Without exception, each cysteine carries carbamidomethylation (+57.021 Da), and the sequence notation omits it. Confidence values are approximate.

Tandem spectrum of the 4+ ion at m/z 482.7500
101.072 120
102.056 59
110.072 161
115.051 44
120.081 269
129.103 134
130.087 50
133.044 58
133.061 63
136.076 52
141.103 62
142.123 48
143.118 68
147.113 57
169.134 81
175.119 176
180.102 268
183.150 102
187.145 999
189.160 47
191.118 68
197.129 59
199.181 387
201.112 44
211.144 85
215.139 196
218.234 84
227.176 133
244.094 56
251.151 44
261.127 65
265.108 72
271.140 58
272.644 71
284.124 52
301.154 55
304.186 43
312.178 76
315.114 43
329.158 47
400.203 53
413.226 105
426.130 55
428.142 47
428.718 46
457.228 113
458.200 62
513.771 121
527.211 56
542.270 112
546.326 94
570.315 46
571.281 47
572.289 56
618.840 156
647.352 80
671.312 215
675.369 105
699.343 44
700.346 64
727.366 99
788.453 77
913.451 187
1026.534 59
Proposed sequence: TILM(+15.99)CGPLIK(+114.04)EETHR - 0.99
Matched intensity: 58%; Organism: Homo sapiens; Precursor neutral mass: 1926.971 Da; Residues the ladder does not order: T1-I2, L3-M4
Fragment matches:
| m/z | ion |
|---|---|
| 102.056 | Imm-E |
| 110.072 | Imm-H |
| 133.044 | Imm-C(cam) |
| 175.119 | y1 |
| 183.150 | int(PL-CO) |
| 187.145 | a2 |
| 197.129 | b2-H2O |
| 199.181 | int(IL-CO) |
| 211.144 | int(PL) |
| 215.139 | b2 |
| 227.176 | int(IL) |
| 261.127 | int(LM(+15.99)) |
| 312.178 | y2 |
| 315.114 | int(CGP) |
| 413.226 | y3 |
| 457.228 | y6++ |
| 513.771 | y7++ |
| 542.270 | y4 |
| 570.315 | y8++ |
| 618.840 | y9++ |
| 647.352 | y10++ |
| 671.312 | y5 |
| 727.366 | y11++ |
| 913.451 | y6 |
| 1026.534 | y7 |

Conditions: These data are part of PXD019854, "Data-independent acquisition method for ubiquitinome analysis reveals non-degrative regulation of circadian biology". The sample originates from Homo sapiens. Sample details: strain: U2OS; material: cells; treatment: MG132 (proteasome inhibitor); dose: 10 µM; time: 4 h; medium: DMEM with 10% fetal bovine serum; extract: diGly (K-ε-GG) antibody enrichment; fraction: pool P1. The peptides result from digestion with trypsin. Run on Q Exactive, fragmented with HCD.